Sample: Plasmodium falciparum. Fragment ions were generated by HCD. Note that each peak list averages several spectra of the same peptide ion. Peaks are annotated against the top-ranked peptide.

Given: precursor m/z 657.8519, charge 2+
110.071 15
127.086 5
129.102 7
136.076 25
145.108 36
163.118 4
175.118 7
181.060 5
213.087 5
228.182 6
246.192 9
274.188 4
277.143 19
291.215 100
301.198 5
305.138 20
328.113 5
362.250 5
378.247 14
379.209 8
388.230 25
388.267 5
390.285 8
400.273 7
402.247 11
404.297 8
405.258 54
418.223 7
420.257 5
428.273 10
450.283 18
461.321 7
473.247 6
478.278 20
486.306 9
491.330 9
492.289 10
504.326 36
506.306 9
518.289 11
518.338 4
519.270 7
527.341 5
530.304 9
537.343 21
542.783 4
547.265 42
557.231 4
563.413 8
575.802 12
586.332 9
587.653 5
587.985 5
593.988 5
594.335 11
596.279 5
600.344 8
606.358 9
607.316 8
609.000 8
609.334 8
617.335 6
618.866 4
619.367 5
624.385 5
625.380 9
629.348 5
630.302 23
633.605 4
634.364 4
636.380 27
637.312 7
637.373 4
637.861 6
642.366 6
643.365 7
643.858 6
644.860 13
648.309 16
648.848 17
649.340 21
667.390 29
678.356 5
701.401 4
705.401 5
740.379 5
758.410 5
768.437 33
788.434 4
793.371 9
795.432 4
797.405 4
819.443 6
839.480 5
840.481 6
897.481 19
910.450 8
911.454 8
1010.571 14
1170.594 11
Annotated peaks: y1+ = 291.215, y2+ = 405.258, b3+ = 547.265, whole tag = 145.108, y3+ = 504.326, y5+ = 768.437, y4+ = 667.390, y2-NH3+ = 388.230, immonium Y = 136.076, b4-H2O+ = 630.302, precursor-NH3++ = 649.340, b1+ = 305.138, y6+ = 897.481, a1+ = 277.143, precursor-H2O++ = 648.848, b4+ = 648.309, y7+ = 1010.571, b5-H2O+ = 793.371, b6+ 13C = 911.454, b6+ = 910.450, b2+ = 418.223, a3+ = 519.270, y1-NH3+ = 274.188
Top candidate: (itraq4)-C(cam)LETYVNK(itraq4), 99%
Mods: an iTRAQ 4-plex tag on the N-terminus, carbamidomethylation on C1 and an iTRAQ 4-plex tag on K8
Monoisotopic mass: 1313.6893 Da
Share of listed intensity explained: 49%